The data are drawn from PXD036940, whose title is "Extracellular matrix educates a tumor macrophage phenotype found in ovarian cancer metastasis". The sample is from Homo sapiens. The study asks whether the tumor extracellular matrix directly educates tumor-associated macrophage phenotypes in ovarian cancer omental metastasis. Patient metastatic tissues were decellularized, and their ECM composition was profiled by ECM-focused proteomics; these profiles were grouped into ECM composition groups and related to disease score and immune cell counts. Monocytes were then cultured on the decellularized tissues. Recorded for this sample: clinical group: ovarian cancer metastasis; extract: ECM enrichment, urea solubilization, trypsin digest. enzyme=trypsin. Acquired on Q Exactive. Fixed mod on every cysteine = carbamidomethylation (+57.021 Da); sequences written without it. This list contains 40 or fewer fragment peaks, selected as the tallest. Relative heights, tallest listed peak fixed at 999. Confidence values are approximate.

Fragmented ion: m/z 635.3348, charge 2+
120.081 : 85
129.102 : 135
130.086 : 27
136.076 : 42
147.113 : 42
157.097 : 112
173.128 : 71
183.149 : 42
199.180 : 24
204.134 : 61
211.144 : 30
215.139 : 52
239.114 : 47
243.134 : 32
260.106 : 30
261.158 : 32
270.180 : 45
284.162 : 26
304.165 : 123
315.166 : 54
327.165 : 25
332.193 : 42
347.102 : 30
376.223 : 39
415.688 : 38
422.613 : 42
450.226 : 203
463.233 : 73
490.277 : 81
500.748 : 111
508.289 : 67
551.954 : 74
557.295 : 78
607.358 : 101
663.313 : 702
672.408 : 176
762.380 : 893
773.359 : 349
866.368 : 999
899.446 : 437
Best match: (carb)-ILTHVAEMQGK
Confidence in the match: good, 90%
PTMs: carbamylation on the N-terminus
Calculated mass: 1268.6547 Da
Intensity explained: 60%
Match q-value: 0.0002
Protein match: SUN domain-containing protein 2 (SUN2, Q9UH99)
Organism: Homo sapiens
Residues whose order the peaks leave open: A6-E7
Fragment matches: 129.10 -> a1, 130.09 -> y1-NH3, 147.11 -> y1, 157.10 -> b1, 204.13 -> y2, 215.14 -> int(LT), 239.11 -> int(TH), 260.11 -> int(MQ), 270.18 -> b2, 315.17 -> y3-NH3, 332.19 -> y3, 450.23 -> y8++, 463.23 -> y4, 490.28 -> b4-H2O, 500.75 -> y9++, 508.29 -> b4, 557.30 -> y10++, 607.36 -> b5, 663.31 -> y6, 762.38 -> y7, 899.45 -> y8